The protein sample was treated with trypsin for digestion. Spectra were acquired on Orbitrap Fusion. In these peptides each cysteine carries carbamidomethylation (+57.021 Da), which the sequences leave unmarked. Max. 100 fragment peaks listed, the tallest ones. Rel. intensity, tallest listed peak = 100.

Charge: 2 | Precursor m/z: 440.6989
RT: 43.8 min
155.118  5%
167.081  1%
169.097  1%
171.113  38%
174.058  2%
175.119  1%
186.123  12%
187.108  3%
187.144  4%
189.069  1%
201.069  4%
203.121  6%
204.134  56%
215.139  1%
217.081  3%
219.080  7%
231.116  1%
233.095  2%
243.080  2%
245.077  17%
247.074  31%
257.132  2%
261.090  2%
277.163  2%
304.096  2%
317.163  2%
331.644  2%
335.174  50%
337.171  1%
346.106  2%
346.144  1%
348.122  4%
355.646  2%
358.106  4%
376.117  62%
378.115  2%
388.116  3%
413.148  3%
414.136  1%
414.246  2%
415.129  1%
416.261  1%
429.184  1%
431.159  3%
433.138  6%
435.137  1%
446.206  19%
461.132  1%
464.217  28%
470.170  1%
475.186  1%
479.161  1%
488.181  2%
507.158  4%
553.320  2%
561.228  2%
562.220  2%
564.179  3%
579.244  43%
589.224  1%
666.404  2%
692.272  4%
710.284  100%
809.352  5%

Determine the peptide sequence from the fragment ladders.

Precursor (2+) at m/z 440.6989: neutral mass 879.383 Da.

y series, C-terminal residue first, counted from water plus a proton (19.018):
y2 204.134: +185.116 = a gap that fits G + K (order open)
y3 335.174: +131.040 = M
y4 464.217: +129.043 = E
y5 579.244: +115.027 = D
y6 710.284: +131.040 = M
y7 809.352: +99.068 = V
MH+ minus the last y ion: 71.04 = A

The steps fix AVMDEM{185.116}, where a mass stands for residues that they leave open.

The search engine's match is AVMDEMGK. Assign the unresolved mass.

GK weighs 185.116, for the gap of 185.116.
The whole peptide comes to 879.383 Da, against 879.383 measured.

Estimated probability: 99%
What each peak is: 171.113 is b(2), 186.123 is y(2)-H2O, 187.108 is y(2)-NH3, 189.069 is MG internal, 203.121 is VM-CO internal, 204.134 is y(2), 217.081 is DE-CO internal, 219.080 is MD-CO internal, 231.116 is VM internal, 233.095 is EM-CO internal, 243.080 is EM-H2O internal, 245.077 is DE internal, 247.074 is MD internal, 261.090 is EM internal, 317.163 is y(3)-H2O, 335.174 is y(3), 346.144 is VMD internal, 355.646 is y(6)(2+), 358.106 is MDE-H2O internal, 376.117 is MDE internal, 433.138 is DEMG internal, 446.206 is y(4)-H2O, 464.217 is y(4), 475.186 is VMDE internal, 507.158 is MDEM internal, 561.228 is y(5)-H2O, 562.220 is y(5)-NH3, 579.244 is y(5), 692.272 is y(6)-H2O, 710.284 is y(6), 809.352 is y(7)